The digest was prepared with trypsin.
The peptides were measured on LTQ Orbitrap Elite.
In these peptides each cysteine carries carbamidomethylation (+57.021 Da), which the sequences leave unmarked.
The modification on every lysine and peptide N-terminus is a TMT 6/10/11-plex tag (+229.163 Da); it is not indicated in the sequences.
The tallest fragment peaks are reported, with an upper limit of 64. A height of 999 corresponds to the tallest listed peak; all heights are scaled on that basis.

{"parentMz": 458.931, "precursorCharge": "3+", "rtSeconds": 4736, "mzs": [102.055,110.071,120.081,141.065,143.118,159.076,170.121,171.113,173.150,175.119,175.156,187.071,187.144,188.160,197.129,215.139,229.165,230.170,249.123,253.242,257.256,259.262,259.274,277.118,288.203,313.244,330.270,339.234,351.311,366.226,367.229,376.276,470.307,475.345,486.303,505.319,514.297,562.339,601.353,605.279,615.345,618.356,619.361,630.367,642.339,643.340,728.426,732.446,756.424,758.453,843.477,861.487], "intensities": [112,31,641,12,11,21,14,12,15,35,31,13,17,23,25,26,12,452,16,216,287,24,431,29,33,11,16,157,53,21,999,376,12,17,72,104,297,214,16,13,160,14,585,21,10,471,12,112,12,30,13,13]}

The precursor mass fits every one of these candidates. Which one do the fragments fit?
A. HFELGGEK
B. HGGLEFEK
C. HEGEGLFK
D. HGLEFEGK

(A)
A count of matched b and y ions gives 10 for A, 3 for B, 2 for C and 3 for D.

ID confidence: confident, 99%
Fragment matches: 102.055 Imm-E; 110.071 Imm-H; 120.081 Imm-F; 143.118 internal LG-28; 159.076 internal GE-28; 171.113 internal LG; 187.071 internal GE; 230.170 whole tag; 249.123 internal FE-28; 277.118 internal FE; 339.234 a(1); 367.229 b(1); 376.276 y(1); 486.303 a(2); 505.319 y(2); 514.297 b(2); 562.339 y(3); 601.353 y(4)-18; 615.345 a(3); 619.361 y(4); 643.340 b(3); 728.426 a(4); 732.446 y(5); 756.424 b(4); 843.477 y(6)-18; 861.487 y(6)